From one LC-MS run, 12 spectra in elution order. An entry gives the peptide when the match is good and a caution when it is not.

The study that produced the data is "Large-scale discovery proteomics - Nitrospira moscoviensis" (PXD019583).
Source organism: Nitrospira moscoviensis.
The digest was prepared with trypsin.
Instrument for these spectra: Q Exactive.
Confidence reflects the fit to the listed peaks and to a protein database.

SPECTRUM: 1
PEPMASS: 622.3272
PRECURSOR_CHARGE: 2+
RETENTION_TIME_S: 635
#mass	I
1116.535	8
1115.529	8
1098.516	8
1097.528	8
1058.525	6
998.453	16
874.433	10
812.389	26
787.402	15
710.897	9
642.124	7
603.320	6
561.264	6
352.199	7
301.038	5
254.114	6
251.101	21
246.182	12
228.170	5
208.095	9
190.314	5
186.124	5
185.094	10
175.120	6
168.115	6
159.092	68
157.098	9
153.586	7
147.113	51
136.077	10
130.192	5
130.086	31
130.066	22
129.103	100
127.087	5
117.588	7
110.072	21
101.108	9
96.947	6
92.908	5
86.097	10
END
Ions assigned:
m/z 101.108: a1
m/z 129.103: y1-H2O
m/z 130.086: y1-NH3
m/z 147.113: y1
m/z 159.092: imm(W)
m/z 168.115: b2-H2O
m/z 186.124: b2
m/z 228.170: y2-H2O
m/z 246.182: y2
m/z 352.199: b4-H2O
m/z 603.320: y5
m/z 787.402: y7
m/z 812.389: b9
m/z 874.433: y8
m/z 998.453: b10
m/z 1058.525: y10
m/z 1097.528: b11
m/z 1098.516: y11-NH3
m/z 1115.529: y11
m/z 1116.535: y11 M+1
Leading candidate: KGPSSPSGNWVK (prob. 99%)
Error: +3.3 ppm; Precursor neutral mass: 1242.640 Da

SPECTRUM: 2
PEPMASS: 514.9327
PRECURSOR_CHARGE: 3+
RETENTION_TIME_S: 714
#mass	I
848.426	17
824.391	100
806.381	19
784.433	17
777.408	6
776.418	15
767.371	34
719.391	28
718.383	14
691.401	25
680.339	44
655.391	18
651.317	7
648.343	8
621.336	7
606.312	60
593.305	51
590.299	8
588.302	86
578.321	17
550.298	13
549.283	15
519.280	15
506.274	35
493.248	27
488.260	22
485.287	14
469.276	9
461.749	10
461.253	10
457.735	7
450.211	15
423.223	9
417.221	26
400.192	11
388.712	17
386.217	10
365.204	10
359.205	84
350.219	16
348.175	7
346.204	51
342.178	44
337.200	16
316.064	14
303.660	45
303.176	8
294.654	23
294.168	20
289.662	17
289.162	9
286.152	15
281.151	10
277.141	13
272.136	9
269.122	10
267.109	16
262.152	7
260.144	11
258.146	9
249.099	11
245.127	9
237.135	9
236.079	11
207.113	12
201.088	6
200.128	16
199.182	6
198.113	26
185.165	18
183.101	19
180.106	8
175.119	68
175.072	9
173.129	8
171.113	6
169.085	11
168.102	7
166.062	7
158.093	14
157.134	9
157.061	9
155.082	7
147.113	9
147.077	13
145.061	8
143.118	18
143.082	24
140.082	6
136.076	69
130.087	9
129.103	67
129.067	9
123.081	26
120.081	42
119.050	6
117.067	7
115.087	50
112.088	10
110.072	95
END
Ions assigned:
m/z 110.072: imm(H)
m/z 112.088: imm(R-NH3)
m/z 117.067: int GS-CO
m/z 120.081: imm(F)
m/z 143.118: int IG-CO
m/z 145.061: int GS
m/z 147.077: int SS-CO
m/z 155.082: int PG
m/z 157.061: int SS-H2O
m/z 158.093: y1-NH3
m/z 171.113: int IG
m/z 175.072: int SS
m/z 175.119: y1
m/z 180.106: y3²⁺
m/z 245.127: y2-NH3
m/z 258.146: int GSI
m/z 260.144: b5²⁺
m/z 262.152: y2
m/z 277.141: b2-NH3
m/z 294.168: b2
m/z 294.654: b6-H2O²⁺
m/z 303.660: b6²⁺
m/z 342.178: y3-NH3
m/z 348.175: b3-NH3
m/z 359.205: y3
m/z 365.204: b3
m/z 388.712: b8²⁺
m/z 423.223: b9-H2O²⁺
m/z 488.260: y4-H2O
m/z 506.274: y4
m/z 519.280: b5
m/z 578.321: a6
m/z 588.302: b6-H2O
m/z 593.305: y5
m/z 606.312: b6
m/z 680.339: y6
m/z 691.401: a7
m/z 719.391: b7
m/z 767.371: y7
m/z 776.418: b8
m/z 806.381: y8-H2O
m/z 824.391: y8
Leading candidate: HRAPGSIGSSSFPSR (prob. 99%)
Error: +4.1 ppm; Precursor neutral mass: 1541.776 Da

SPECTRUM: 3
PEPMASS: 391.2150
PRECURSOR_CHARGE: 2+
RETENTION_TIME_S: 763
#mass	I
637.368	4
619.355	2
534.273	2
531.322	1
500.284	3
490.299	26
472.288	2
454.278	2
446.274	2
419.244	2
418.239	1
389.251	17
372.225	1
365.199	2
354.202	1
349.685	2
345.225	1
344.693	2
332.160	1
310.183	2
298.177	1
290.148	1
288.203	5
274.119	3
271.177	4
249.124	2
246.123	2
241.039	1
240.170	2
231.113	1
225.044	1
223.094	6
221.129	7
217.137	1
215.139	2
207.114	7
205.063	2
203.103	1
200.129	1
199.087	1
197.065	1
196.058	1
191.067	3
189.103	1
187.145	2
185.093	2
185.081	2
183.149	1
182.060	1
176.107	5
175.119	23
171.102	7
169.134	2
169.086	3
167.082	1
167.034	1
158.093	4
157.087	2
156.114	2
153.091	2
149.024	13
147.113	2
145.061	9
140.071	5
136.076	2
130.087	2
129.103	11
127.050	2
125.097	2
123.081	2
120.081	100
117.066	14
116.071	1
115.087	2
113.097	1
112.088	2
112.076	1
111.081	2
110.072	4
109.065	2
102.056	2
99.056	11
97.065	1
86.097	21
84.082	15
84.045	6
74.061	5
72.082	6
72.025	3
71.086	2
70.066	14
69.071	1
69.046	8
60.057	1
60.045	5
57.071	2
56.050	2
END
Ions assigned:
m/z 60.045: imm(S)
m/z 74.061: imm(T)
m/z 86.097: imm(L/I)
m/z 112.088: imm(R-NH3)
m/z 117.066: a2
m/z 120.081: imm(F)
m/z 127.050: b2-H2O
m/z 145.061: b2
m/z 158.093: y1-NH3
m/z 175.119: y1
m/z 185.093: int TT-H2O
m/z 187.145: int TL-CO
m/z 203.103: int TT
m/z 215.139: int TL
m/z 221.129: int FT-CO
m/z 231.113: int FT-H2O
m/z 249.124: int FT
m/z 271.177: y2-NH3
m/z 274.119: b3-H2O
m/z 288.203: y2
m/z 310.183: y5-H2O²⁺
m/z 372.225: y3-NH3
m/z 389.251: y3
m/z 472.288: y4-H2O
m/z 490.299: y4
m/z 619.355: y5-H2O
m/z 637.368: y5
Leading candidate: GSFTTLR (prob. 98%)
Error: +3.1 ppm; Precursor neutral mass: 780.415 Da

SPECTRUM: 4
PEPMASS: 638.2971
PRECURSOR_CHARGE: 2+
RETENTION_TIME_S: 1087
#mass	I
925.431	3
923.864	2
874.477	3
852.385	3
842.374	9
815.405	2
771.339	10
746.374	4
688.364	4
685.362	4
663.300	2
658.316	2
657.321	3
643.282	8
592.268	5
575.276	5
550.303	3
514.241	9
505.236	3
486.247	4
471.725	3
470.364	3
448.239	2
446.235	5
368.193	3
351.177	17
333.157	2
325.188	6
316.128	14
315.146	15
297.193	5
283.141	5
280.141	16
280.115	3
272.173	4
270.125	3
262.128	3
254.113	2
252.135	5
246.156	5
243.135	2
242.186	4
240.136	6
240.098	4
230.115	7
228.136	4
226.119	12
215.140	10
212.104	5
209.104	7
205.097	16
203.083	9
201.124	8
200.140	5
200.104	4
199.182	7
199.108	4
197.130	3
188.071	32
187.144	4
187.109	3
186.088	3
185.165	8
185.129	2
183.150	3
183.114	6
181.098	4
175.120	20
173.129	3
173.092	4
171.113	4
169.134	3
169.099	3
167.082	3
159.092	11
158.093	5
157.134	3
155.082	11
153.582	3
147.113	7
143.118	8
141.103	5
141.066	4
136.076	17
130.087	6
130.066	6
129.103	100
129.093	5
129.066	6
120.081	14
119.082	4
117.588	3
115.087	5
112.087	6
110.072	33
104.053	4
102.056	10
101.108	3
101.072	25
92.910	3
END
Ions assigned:
m/z 101.072: imm(Q)
m/z 102.056: imm(E)
m/z 110.072: imm(H)
m/z 115.087: a2
m/z 136.076: imm(Y)
m/z 159.092: imm(W)
m/z 205.097: y1
m/z 262.128: b3-H2O
m/z 280.141: b3
m/z 315.146: y2-H2O
m/z 316.128: y2-NH3
m/z 333.157: y2
m/z 351.177: b4
m/z 486.247: a5
m/z 505.236: y4
m/z 514.241: b5
m/z 643.282: b6
m/z 771.339: b7
m/z 842.374: b8
m/z 925.431: b9-H2O
Leading candidate: AAHAYEQATQW (prob. 99%)
Error: +9.1 ppm; Precursor neutral mass: 1274.580 Da

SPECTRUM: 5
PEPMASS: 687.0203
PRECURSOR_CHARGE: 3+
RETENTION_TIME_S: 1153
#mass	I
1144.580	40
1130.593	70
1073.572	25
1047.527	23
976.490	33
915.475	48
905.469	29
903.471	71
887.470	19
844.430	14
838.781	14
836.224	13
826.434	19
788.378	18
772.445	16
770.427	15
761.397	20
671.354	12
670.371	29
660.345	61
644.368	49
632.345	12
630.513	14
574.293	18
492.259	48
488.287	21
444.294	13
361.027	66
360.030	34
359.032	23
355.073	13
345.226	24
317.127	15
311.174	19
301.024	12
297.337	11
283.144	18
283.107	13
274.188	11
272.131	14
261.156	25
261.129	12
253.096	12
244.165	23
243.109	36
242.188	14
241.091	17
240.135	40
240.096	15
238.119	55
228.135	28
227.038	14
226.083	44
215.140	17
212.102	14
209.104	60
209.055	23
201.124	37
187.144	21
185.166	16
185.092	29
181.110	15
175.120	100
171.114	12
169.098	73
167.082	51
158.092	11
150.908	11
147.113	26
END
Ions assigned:
m/z 147.113: y1
m/z 181.110: a2
m/z 209.104: b2
m/z 240.135: int APA
m/z 261.156: y2
m/z 311.174: int APAA
m/z 317.127: int AMN
m/z 488.287: y4
m/z 492.259: b5
m/z 660.345: b7
m/z 761.397: y7
m/z 844.430: b9
m/z 887.470: a10
m/z 915.475: b10
m/z 976.490: y10
m/z 1047.527: y11
m/z 1144.580: y12
Leading candidate: HAPSVPAPSAPAAGSAAMNINK (prob. 99%)
Error: +3.6 ppm; Precursor neutral mass: 2058.039 Da

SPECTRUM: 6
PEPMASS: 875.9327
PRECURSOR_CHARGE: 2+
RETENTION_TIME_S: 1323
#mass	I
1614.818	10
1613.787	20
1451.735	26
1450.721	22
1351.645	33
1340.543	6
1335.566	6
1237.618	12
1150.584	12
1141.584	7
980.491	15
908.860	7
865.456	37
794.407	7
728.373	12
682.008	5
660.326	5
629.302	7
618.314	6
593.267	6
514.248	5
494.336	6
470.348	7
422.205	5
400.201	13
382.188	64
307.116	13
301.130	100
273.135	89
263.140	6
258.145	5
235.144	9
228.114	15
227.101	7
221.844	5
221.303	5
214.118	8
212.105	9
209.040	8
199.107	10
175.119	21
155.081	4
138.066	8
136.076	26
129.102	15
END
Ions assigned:
m/z 136.076: imm(Y)
m/z 175.119: y1
m/z 214.118: int VN
m/z 235.144: int YV-CO
m/z 258.145: int SGI
m/z 263.140: int YV
m/z 273.135: a2
m/z 301.130: b2
m/z 382.188: b3-H2O
m/z 400.201: b3
m/z 422.205: y3-NH3
m/z 514.248: b4
m/z 593.267: y5-NH3
m/z 794.407: y7
m/z 865.456: y8
m/z 980.491: y9
m/z 1141.584: b11
m/z 1150.584: y11
m/z 1237.618: y12
m/z 1351.645: y13
m/z 1450.721: y14
m/z 1451.735: y14 M+1
m/z 1613.787: y15
Leading candidate: HYVNSGIDAALNGTYR (prob. 99%)
Error: +4.2 ppm; Precursor neutral mass: 1749.851 Da

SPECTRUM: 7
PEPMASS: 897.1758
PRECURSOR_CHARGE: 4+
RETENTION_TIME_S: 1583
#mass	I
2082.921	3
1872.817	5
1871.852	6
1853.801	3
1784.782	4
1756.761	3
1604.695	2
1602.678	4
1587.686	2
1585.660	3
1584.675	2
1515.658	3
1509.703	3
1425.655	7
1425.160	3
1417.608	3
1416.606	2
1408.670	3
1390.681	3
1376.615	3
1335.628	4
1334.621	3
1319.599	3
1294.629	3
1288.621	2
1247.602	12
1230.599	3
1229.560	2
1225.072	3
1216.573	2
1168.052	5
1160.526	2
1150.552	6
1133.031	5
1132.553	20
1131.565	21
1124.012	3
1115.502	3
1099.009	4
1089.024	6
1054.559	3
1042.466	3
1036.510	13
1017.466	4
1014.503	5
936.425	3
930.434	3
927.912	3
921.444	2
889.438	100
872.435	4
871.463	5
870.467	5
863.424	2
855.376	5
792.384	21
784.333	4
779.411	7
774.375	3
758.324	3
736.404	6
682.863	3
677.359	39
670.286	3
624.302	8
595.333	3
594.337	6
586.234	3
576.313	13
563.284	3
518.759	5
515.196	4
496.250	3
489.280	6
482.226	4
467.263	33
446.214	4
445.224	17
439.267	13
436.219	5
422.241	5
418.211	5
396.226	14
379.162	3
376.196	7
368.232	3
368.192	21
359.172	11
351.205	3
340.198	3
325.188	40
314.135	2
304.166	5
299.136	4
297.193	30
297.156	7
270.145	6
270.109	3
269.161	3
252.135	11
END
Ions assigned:
m/z 252.135: int PTA-H2O
m/z 269.161: a4
m/z 270.109: int PDG
m/z 270.145: int PTA
m/z 297.156: b4
m/z 299.136: int SPN
m/z 314.135: int PDT
m/z 325.188: int PGAV
m/z 340.198: a5
m/z 359.172: y3-NH3
m/z 368.192: b5
m/z 376.196: y3
m/z 422.241: int PGAVP
m/z 436.219: y8-H2O²⁺
m/z 439.267: a6
m/z 445.224: y8²⁺
m/z 467.263: b6
m/z 482.226: int PTAPD
m/z 489.280: y4
m/z 515.196: int PDGMN
m/z 518.759: y9²⁺
m/z 576.313: y5
m/z 586.234: int PDGMNA
m/z 624.302: y11²⁺
m/z 677.359: y6
m/z 736.404: b9
m/z 774.375: y7-H2O
m/z 792.384: y7
m/z 889.438: y8
m/z 1036.510: y9
m/z 1089.024: y21²⁺
m/z 1124.012: y22-NH3²⁺
m/z 1132.553: y10-H2O
m/z 1150.552: y10
m/z 1160.526: b26-H2O²⁺
m/z 1168.052: y23²⁺
m/z 1216.573: y24-NH3²⁺
m/z 1225.072: y24²⁺
m/z 1247.602: y11
m/z 1334.621: y12
m/z 1335.628: y12 M+1
m/z 1376.615: y27²⁺
m/z 1408.670: b16
m/z 1425.160: y28²⁺
m/z 1425.655: y28²⁺ M+1
Leading candidate: AAPGAVPTAPDGMNASGSEGREAGVSPNFPDTSLSNR as its M+1 isotope (prob. 98%)
Precursor neutral mass: 3584.674 Da (M+1 peak)

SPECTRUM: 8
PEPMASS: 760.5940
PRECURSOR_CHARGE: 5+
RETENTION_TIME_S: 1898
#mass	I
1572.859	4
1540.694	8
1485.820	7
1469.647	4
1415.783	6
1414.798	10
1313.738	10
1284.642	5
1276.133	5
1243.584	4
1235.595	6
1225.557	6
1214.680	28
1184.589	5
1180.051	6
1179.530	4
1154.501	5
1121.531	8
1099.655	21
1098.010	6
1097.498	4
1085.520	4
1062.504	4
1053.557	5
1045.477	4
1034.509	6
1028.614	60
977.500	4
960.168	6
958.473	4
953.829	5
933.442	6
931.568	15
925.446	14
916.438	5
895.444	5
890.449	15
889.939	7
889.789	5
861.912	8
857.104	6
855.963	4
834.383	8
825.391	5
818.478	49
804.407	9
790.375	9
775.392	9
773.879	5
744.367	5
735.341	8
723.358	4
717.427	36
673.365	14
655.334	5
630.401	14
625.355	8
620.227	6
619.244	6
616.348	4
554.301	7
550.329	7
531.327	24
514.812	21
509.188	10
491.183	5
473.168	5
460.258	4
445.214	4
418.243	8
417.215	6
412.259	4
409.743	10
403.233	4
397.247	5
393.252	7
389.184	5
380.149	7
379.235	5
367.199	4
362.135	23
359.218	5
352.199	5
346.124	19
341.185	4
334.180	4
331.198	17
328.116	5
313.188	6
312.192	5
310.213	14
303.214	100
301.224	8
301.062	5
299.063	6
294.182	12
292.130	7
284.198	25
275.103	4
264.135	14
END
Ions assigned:
m/z 264.135: int QY-CO
m/z 284.198: b3
m/z 292.130: int QY
m/z 294.182: int PLT-H2O
m/z 303.214: y2
m/z 310.213: int PIV
m/z 312.192: int PLT
m/z 328.116: int SEE-H2O
m/z 346.124: int SEE
m/z 359.218: y6²⁺
m/z 362.135: int YSE-H2O
m/z 380.149: int YSE
m/z 397.247: int PIVS
m/z 409.743: y7²⁺
m/z 412.259: b4
m/z 418.243: y3
m/z 509.188: int YSEE
m/z 514.812: y9²⁺
m/z 531.327: y4
m/z 550.329: y10²⁺
m/z 625.355: int PIVSID
m/z 630.401: y5
m/z 717.427: y6
m/z 818.478: y7
m/z 889.789: y25³⁺
m/z 931.568: y8
m/z 1028.614: y9
m/z 1099.655: y10
m/z 1184.589: y22²⁺
m/z 1214.680: y11
m/z 1276.133: y24-NH3²⁺
m/z 1284.642: y24²⁺
m/z 1313.738: y12
m/z 1414.798: y13
m/z 1485.820: y14
m/z 1572.859: y15
Leading candidate: GILQYSEEPIVSIDQKGDDHSATVDAPLTSVIDKR as its M+2 isotope (prob. 98%)
Precursor neutral mass: 3797.934 Da (M+2 peak)

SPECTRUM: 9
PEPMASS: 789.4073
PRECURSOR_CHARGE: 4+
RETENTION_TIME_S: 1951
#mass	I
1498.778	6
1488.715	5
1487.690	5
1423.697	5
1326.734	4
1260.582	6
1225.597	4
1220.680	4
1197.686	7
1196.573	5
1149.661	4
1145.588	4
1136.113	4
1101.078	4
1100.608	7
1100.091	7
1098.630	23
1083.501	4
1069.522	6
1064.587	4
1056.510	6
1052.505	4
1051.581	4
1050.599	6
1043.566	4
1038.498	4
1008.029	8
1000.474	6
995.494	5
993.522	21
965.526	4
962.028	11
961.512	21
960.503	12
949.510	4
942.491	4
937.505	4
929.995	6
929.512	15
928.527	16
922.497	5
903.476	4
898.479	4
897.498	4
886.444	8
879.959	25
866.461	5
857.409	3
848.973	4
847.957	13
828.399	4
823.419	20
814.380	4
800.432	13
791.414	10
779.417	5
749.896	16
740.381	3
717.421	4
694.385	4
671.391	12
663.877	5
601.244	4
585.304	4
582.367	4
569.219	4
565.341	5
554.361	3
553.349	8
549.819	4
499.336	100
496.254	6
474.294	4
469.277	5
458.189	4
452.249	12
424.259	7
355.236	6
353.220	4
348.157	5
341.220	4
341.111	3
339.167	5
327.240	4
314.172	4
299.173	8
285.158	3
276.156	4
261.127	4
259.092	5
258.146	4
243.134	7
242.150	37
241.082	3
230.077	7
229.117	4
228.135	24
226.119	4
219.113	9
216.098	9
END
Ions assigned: none
Leading candidate: not identified
Precursor neutral mass: 3153.600 Da

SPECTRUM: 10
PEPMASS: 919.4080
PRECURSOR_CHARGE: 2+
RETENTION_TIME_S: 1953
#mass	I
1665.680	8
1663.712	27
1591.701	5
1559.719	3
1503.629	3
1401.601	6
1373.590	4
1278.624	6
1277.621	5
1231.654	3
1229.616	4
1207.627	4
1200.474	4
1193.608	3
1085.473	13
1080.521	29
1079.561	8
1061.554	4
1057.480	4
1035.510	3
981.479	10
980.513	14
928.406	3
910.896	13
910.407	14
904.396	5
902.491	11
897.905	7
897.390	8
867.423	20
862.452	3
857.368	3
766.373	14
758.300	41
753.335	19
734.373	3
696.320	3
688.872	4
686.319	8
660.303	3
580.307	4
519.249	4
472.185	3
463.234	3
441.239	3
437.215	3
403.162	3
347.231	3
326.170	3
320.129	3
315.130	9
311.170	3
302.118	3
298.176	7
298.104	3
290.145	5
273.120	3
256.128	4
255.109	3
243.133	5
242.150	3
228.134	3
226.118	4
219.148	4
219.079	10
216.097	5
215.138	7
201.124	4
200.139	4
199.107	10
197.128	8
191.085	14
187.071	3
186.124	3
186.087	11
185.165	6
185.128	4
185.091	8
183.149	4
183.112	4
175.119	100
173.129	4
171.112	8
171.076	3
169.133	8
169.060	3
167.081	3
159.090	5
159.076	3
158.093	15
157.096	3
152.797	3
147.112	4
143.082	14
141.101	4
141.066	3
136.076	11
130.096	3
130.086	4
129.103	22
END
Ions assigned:
m/z 158.093: y1-NH3
m/z 159.076: int EG-CO
m/z 169.060: int EG-H2O
m/z 173.129: int SL-CO
m/z 175.119: y1
m/z 183.112: int SL-H2O
m/z 187.071: int EG
m/z 191.085: a2
m/z 201.124: int SL
m/z 219.079: b2
m/z 273.120: y2-NH3
m/z 290.145: y2
m/z 302.118: b3-H2O
m/z 320.129: b3
m/z 403.162: b4-H2O
m/z 437.215: y3
m/z 696.320: y5
m/z 753.335: y6
m/z 758.300: b7
m/z 857.368: b8
m/z 910.407: p-H2O²⁺
m/z 910.896: p-NH3²⁺
m/z 1057.480: a10
m/z 1080.521: y9
m/z 1085.473: b10
m/z 1401.601: b13
m/z 1663.712: b15
Leading candidate: SMTTSLDVVEGMQFDR with a sodium ion in place of a proton (+21.982 Da); the site is not settled (prob. 90%)
Precursor neutral mass: 1836.801 Da

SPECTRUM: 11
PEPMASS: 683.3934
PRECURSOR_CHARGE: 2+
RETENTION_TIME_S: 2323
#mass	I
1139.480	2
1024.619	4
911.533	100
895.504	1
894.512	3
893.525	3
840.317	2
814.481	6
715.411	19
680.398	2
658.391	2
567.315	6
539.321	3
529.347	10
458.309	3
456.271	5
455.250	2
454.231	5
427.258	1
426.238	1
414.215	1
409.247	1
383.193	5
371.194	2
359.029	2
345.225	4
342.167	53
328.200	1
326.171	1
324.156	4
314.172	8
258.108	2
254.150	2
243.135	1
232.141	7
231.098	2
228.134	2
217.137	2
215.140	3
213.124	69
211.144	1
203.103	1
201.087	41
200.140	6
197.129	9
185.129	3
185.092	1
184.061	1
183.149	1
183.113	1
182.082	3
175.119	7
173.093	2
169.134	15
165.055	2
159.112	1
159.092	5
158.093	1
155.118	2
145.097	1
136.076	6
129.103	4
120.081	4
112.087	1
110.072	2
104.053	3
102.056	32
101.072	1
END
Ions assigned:
m/z 102.056: imm(E)
m/z 112.087: imm(R-NH3)
m/z 158.093: y1-NH3
m/z 169.134: int PV-CO
m/z 173.093: int AE-CO
m/z 175.119: y1
m/z 183.149: int IP-CO
m/z 185.129: a2
m/z 197.129: int PV
m/z 201.087: int AE
m/z 211.144: int IP
m/z 213.124: b2
m/z 215.140: int EI-CO
m/z 232.141: y2
m/z 243.135: int EI
m/z 254.150: int PVG
m/z 258.108: int GEA
m/z 314.172: a3
m/z 324.156: b3-H2O
m/z 328.200: y3-NH3
m/z 342.167: b3
m/z 345.225: y3
m/z 371.194: int GEAL
m/z 383.193: int PVGE
m/z 427.258: a4
m/z 454.231: int PVGEA
m/z 455.250: b4
m/z 456.271: y9²⁺
m/z 458.309: y4
m/z 529.347: y5
m/z 567.315: int PVGEAL
m/z 658.391: y6
m/z 715.411: y7
m/z 814.481: y8
m/z 893.525: y9-H2O
m/z 894.512: y9-NH3
m/z 911.533: y9
m/z 1024.619: y10
Leading candidate: (+27.99)-IAEIPVGEALIGR (prob. 85%)
Error: +4.3 ppm; Precursor neutral mass: 1364.772 Da

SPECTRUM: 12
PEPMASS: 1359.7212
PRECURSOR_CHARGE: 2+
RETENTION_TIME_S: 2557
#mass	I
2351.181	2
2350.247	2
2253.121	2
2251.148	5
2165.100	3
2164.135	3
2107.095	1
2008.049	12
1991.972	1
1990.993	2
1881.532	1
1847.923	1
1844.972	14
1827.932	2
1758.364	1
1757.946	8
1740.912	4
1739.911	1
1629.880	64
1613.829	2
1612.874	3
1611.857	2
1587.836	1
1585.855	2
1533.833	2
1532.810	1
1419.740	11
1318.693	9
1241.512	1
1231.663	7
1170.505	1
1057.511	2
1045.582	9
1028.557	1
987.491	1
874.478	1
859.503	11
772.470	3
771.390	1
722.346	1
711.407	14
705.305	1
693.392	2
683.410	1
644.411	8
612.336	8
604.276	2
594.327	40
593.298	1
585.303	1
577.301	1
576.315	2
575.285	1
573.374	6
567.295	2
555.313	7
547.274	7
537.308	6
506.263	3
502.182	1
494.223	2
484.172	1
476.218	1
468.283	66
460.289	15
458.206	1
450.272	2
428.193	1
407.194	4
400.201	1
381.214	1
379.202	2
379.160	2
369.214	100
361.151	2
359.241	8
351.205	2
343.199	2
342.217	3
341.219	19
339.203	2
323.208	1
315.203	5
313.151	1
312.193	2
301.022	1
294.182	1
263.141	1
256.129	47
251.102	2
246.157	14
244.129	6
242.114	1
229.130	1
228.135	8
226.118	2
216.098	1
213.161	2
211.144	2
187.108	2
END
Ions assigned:
m/z 187.108: int VS
m/z 211.144: int PI
m/z 213.161: int IV
m/z 216.098: int SQ
m/z 226.118: int QP
m/z 228.135: a2
m/z 229.130: y2-NH3
m/z 244.129: int VSG
m/z 246.157: y2
m/z 251.102: int YS
m/z 256.129: b2
m/z 263.141: int VY
m/z 294.182: int PIT-H2O
m/z 312.193: int PIT
m/z 313.151: int SQP
m/z 339.203: int QPI
m/z 341.219: a3
m/z 342.217: y3-NH3
m/z 343.199: int VSGV
m/z 351.205: b3-H2O
m/z 359.241: y3
m/z 361.151: int YSQ-H2O
m/z 369.214: b3
m/z 379.160: int YSQ
m/z 407.194: int SGVY
m/z 450.272: b4-H2O
m/z 460.289: y4
m/z 468.283: b4
m/z 476.218: int YSQP
m/z 537.308: b5-H2O
m/z 555.313: b5
m/z 573.374: y5
m/z 585.303: int PITSW
m/z 594.327: b6-H2O
m/z 612.336: b6
m/z 644.411: y6
m/z 683.410: a7
m/z 693.392: b7-H2O
m/z 711.407: b7
m/z 771.390: int PITSWW
m/z 772.470: y7
m/z 859.503: y8
m/z 1028.557: y9-NH3
m/z 1045.582: y9
m/z 1231.663: y10
m/z 1318.693: y11
m/z 1419.740: y12
m/z 1611.857: y14-H2O
m/z 1629.880: y14
m/z 1740.912: y15-NH3
m/z 1757.946: y15
m/z 1827.932: y16-NH3
m/z 1844.972: y16
m/z 1990.993: y17-NH3
m/z 2008.049: y17
m/z 2107.095: y18
m/z 2164.135: y19
m/z 2251.148: y20
Leading candidate: (+27.99)-NLIVSGVYSQPITSWWSQALTLAR (prob. 90%)
Error: +3.7 ppm; Precursor neutral mass: 2717.428 Da